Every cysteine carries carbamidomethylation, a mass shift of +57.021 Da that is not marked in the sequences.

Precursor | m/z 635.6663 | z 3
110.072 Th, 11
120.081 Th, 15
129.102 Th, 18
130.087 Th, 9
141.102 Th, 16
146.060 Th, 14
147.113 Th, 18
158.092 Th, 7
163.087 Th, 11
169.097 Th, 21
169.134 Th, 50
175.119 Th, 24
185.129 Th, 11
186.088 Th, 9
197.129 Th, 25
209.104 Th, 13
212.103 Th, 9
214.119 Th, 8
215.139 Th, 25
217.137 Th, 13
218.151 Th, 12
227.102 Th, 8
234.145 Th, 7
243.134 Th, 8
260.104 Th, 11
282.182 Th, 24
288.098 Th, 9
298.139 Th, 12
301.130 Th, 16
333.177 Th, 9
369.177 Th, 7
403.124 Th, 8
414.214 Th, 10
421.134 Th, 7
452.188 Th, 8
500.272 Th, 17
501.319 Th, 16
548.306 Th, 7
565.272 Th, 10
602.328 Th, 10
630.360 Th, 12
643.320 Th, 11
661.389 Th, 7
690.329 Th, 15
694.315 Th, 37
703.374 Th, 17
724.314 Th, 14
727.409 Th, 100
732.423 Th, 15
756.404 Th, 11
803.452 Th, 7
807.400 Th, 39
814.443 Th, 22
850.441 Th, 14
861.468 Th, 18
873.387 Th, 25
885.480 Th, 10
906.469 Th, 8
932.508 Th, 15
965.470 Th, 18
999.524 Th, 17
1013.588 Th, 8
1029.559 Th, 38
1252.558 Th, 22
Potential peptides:
1) AHNELELVNASPEVNLR [0.99]
Mods: none | Calculated monoisotopic mass: 1903.9752 Da | Precursor error: +1.0 ppm | Intensity explained: 32% | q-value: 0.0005 | Order not shown by the fragments: A1-H2, N3-E4, V14-L16
Labelled peaks: {"110.072": "imm(H)", "158.092": "y1-NH3+", "175.119": "y1+", "209.104": "b2+", "452.188": "b4+", "501.319": "y4+", "565.272": "b5+", "630.360": "y5+", "694.315": "b6+", "727.409": "y6+", "807.400": "b7+", "814.443": "y7+", "885.480": "y8+", "906.469": "b8+", "999.524": "y9+"}

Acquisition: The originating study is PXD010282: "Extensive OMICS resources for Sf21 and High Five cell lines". The study's record names Spodoptera frugiperda and Trichoplusia ni. The sample: strain: Sf21; material: cells; extract: tryptic peptides, high pH reversed-phase prefractionated; method: MaxQuant Andromeda peak list, HCD FTMS. Protein cleavage by trypsin. Charge deconvolution was applied to those fragments whose charge was readable.